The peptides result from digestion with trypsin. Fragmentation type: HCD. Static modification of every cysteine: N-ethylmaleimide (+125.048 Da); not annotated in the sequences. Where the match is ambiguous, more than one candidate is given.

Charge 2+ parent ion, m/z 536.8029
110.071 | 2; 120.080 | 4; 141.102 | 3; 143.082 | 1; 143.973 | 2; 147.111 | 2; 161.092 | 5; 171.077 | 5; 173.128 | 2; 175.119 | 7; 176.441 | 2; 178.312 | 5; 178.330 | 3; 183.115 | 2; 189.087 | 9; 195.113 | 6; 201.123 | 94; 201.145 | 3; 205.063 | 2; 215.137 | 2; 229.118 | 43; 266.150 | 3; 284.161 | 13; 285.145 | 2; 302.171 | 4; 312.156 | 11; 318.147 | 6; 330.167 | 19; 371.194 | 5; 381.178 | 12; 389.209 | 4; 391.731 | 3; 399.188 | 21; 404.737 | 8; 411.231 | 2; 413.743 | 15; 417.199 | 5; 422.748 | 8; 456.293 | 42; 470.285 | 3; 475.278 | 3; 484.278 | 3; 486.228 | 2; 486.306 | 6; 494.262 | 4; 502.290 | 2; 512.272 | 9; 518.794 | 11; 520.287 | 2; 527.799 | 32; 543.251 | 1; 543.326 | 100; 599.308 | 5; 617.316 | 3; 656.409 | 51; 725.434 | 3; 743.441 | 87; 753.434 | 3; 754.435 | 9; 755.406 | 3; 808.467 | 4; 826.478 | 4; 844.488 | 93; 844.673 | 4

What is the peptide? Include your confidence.
DLTSLSPLAR - 99%

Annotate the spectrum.
161.092 internal TS-CO
171.077 internal TS-H2O
175.119 y1
189.087 internal TS
201.123 a2
215.137 internal LT
229.118 b2
302.171 a3
312.156 b3-H2O
330.167 b3
399.188 b4-H2O
413.743 y8-H2O^2
417.199 b4
422.748 y8^2
456.293 y4
470.285 y9-H2O^2
512.272 b5-H2O
527.799 precursor-H2O^2
543.326 y5
599.308 b6-H2O
617.316 b6
656.409 y6
725.434 y7-H2O
743.441 y7
826.478 y8-H2O
844.488 y8

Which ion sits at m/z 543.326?
mz=543.326; ion=y5; description=the last 5 residues (SPLAR), charge 1+

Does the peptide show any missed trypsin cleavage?
No.

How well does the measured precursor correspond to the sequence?
Calculation gives m/z 536.8035, hence an error of -1.1 ppm.

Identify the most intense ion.
m/z 543.326 represents y5, namely the last 5 residues (SPLAR), charge 1+.